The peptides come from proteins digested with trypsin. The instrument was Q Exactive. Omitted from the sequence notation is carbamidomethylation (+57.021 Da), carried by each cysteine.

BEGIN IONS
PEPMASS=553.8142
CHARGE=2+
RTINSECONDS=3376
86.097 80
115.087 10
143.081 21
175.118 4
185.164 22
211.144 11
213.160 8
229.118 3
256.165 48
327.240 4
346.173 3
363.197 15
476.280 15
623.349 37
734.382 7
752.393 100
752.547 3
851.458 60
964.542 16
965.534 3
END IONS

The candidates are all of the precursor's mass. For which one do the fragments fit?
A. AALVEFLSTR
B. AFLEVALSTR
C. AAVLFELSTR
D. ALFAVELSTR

Which one? A, AALVEFLSTR. The number of matched b and y ions is 9 for A, 3 for B, 6 for C and 3 for D.

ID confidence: very strong
Marked peaks: [(86.10, "immonium L/I"), (115.09, "a2+"), (143.08, "b2+"), (175.12, "y1+"), (185.16, "int. LV-CO"), (213.16, "int. LV"), (229.12, "int. VE"), (256.17, "b3+"), (346.17, "y3-NH3+"), (363.20, "y3+"), (476.28, "y4+"), (623.35, "y5+"), (734.38, "y6-H2O+"), (752.39, "y6+"), (851.46, "y7+"), (964.54, "y8+")]